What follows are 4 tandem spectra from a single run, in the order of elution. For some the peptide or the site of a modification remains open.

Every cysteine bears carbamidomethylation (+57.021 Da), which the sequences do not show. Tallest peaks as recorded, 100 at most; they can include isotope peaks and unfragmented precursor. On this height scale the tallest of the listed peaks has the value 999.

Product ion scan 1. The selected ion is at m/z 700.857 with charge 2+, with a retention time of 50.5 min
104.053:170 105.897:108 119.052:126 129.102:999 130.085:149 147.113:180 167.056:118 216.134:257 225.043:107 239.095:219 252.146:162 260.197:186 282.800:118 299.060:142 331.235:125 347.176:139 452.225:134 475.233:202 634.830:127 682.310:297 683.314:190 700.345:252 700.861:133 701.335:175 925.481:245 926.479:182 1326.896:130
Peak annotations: 147.113 y1 +K, 260.197 y2 +L, 331.235 y3 +A, 925.481 y8, 634.830 y11^2+ +SKQ, 347.176 b3 +MSK, 475.233 b4 +Q, 129.102 y1-H2O, 130.085 y1-NH3, 104.053 Imm-M, 926.479 y8 iso1
Sequence: MSKQYM(ox)ANVALK picked at isotope +1
Chance of being right: 0.99
Alternatives: none
Formula: C60H102N16O18S2

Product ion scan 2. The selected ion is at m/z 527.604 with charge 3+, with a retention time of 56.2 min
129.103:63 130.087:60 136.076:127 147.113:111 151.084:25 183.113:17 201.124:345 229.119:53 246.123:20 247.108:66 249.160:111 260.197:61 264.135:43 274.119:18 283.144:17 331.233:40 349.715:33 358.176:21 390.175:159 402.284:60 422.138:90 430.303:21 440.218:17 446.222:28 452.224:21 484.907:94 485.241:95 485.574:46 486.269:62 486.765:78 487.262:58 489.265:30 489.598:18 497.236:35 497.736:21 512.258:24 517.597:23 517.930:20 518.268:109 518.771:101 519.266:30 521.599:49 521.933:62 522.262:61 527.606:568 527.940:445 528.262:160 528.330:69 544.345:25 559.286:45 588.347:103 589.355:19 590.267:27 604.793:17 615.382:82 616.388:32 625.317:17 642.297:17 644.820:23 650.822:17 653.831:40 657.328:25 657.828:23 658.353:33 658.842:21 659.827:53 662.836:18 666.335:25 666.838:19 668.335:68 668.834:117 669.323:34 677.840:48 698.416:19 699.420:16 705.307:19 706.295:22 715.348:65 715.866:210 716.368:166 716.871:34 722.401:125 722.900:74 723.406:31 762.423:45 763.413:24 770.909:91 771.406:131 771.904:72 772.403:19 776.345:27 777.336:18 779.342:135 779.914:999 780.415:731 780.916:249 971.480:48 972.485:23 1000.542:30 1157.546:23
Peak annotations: 147.113 y1 +K, 402.284 y3 +RV, 588.347 y5 +AD, 489.265 y13^3+, 229.119 b2 +DI, 559.286 b5 +SSR, 497.236 b9^2+, 590.267 b11^2+ +AD, 129.103 y1-H2O, 130.087 y1-NH3, 668.335 y12-NH3^2+, 201.124 a2, 521.599 parent-H2O^3+, 521.933 parent-NH3^3+, 527.606 parent^3+, 489.598 y13^3+ iso1, 497.736 b9^2+ iso1, 527.940 parent^3+ iso1, 589.355 y5 iso1
Sequence: DISSRPLSDADRVK with a sodium ion in place of a proton (+21.982 Da) (unlocalised)
Chance of being right: 0.30
Alternatives: none

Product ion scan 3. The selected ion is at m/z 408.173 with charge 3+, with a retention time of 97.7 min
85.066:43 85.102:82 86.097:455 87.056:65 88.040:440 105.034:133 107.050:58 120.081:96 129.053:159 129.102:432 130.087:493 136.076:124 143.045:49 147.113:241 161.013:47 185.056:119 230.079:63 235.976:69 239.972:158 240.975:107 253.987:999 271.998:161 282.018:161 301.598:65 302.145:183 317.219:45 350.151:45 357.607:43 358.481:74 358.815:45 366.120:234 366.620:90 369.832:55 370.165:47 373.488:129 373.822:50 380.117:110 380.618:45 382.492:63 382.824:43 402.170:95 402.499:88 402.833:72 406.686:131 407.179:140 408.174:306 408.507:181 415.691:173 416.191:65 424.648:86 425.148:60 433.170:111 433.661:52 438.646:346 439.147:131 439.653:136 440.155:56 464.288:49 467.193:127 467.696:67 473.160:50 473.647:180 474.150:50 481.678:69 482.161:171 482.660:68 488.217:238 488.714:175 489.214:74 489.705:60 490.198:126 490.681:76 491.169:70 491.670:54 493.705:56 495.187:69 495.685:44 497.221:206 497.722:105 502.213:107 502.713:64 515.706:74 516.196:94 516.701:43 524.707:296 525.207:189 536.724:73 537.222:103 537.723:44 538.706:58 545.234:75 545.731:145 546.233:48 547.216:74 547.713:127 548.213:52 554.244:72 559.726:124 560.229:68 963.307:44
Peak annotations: 147.113 y1 +K, 317.219 y3 +GI, 464.288 y4 +F, 415.691 y7^2+ +AQE(ca), 497.221 y8^2+ +Y, 554.244 y9^2+ +N, 369.832 y9^3+, 230.079 b2 +DN, 129.102 y1-H2O, 130.087 y1-NH3, 488.217 y8-H2O^2+, 545.234 y9-H2O^2+, 545.731 y9-NH3^2+, 88.040 a1, 402.170 parent-H2O^3+, 402.499 parent-NH3^3+, 408.174 parent^3+, 86.097 Imm-L/I, 87.056 Imm-N, 120.081 Imm-F, 136.076 Imm-Y, 370.165 y9^3+ iso1, 402.833 parent-NH3^3+ iso1, 408.507 parent^3+ iso1, 416.191 y7^2+ iso1, 488.714 y8-H2O^2+ iso1, 489.214 y8-H2O^2+ iso2, 497.722 y8^2+ iso1, 546.233 y9-NH3^2+ iso1
Sequence: DNYAQEFGIK with a calcium ion in place of two protons (+37.947 Da) (unlocalised)
Chance of being right: 0.90
Alternatives: none

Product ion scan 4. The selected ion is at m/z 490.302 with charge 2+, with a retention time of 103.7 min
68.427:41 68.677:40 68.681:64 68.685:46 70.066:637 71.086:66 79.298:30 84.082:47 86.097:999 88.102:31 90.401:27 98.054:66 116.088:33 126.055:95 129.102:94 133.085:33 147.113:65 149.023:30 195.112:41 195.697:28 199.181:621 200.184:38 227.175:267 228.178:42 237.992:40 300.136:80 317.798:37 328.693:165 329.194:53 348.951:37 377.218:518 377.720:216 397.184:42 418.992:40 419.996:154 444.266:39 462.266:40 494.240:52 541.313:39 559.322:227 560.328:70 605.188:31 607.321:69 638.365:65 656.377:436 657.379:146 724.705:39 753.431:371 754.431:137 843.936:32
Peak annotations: 147.113 y1 +K, 462.266 y3 +W(ox)L, 559.322 y4 +P, 656.377 y5 +P, 328.693 y5^2+, 753.431 y6 +P, 377.218 y6^2+, 227.175 b2 +IL, 129.102 y1-H2O, 541.313 y4-H2O, 199.181 a2, 195.112 int(PP), 300.136 int(PW(ox)), 397.184 int(PPW(ox)), 494.240 int(PPPW(ox)), 607.321 int(PPPW(ox)L), 70.066 Imm-P, 84.082 Imm-K-NH3, 86.097 Imm-L/I, 200.184 a2 iso1, 228.178 b2 iso1, 329.194 y5^2+ iso1, 377.720 y6^2+ iso1, 560.328 y4 iso1, 657.379 y5 iso1, 754.431 y6 iso1
Sequence: ILPPPW(ox)LK
Chance of being right: 0.70
Alternatives: none

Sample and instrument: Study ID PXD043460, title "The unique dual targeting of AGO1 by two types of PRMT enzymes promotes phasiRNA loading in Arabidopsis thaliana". Taxonomy: Arabidopsis thaliana. SDS-PAGE band excised, reduced (DTT), alkylated (iodoacetamide), in-gel trypsin digest; nanoLC C18 (Easy-nLC 1000) coupled to Q Exactive Plus, positive mode, DDA top10 HCD. Sample details: extract: in-gel trypsin digest. Protease: trypsin.